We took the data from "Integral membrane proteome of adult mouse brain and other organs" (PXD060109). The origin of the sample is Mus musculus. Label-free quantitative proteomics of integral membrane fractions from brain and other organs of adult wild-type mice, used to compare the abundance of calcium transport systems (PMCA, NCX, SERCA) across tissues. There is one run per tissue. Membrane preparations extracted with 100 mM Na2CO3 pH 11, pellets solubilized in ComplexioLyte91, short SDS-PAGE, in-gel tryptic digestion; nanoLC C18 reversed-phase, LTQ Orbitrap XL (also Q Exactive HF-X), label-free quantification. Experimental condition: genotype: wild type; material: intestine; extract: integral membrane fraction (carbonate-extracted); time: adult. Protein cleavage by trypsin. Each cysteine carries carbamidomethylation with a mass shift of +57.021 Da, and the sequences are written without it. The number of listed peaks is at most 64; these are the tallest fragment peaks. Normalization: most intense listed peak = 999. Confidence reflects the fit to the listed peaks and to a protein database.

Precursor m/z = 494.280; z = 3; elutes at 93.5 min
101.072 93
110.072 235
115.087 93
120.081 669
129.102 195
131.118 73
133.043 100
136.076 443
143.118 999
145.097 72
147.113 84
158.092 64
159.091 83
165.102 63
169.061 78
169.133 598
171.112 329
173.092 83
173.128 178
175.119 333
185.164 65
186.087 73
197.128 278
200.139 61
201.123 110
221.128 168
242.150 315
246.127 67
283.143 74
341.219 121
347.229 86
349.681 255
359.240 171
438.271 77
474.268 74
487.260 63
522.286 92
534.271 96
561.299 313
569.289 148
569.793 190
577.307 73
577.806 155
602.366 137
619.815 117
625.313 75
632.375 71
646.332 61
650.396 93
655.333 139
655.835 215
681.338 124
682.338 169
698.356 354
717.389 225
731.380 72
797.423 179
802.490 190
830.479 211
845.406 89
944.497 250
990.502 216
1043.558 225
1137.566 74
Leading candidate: PVLQVFVHGESLR, 99%
Chemical formula: C68H109N19O18
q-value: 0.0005
Protein match: Long-chain-fatty-acid--CoA ligase 5 (Acsl5, Q8JZR0)
Taxon: Mus musculus
Measured neutral mass: 1479.818 Da
Fragment assignments: 175.12 = y(1), 561.30 = y(5), 698.36 = y(6), 349.68 = y(6)²⁺, 797.42 = y(7), 944.50 = y(8), 1043.56 = y(9), 522.29 = y(9)²⁺, 197.13 = b(2), 438.27 = b(4), 158.09 = y(1)-NH3, 681.34 = y(6)-NH3, 577.31 = y(10)-H2O²⁺, 577.81 = y(10)-NH3²⁺, 169.13 = a(2), 341.22 = VLQ internal, 474.27 = QVFV internal, 101.07 = imm. Q, 110.07 = imm. H, 120.08 = imm. F